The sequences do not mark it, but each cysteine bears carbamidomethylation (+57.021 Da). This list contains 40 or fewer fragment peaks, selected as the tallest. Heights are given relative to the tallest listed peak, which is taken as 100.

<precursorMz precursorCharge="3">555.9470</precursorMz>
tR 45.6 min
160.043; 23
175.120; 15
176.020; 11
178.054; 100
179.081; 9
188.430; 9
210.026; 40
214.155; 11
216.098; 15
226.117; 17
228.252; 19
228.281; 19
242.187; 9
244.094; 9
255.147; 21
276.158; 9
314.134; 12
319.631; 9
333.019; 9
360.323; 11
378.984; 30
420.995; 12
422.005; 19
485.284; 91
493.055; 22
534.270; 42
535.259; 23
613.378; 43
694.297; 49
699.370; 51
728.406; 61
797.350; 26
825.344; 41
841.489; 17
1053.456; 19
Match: RYVDCMLDKPNVR [99%]
Calculated monoisotopic mass: 1664.8127 Da; Error: +3.9 ppm; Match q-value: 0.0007; Observed mass: 1664.819 Da; Order not fixed by the main ion series: R1-D4, P10-V12
Fragment ions: 175.120: y(1), 485.284: y(4), 534.270: b(4), 613.378: y(5), 694.297: b(5), 728.406: y(6), 797.350: a(6), 825.344: b(6), 841.489: y(7), 1053.456: b(8)

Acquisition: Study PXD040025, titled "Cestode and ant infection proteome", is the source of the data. Sample from Temnothorax nylanderi. Haemolymph in ammonium bicarbonate, reduced (DTT), alkylated (iodoacetamide), LysC/trypsin digested, C18 StageTip; nanoLC 50 cm C18, 90 min gradient, Orbitrap Exploris 480 Top20 DDA with HCD. The peptides result from digestion with trypsin. The method of fragmentation was HCD.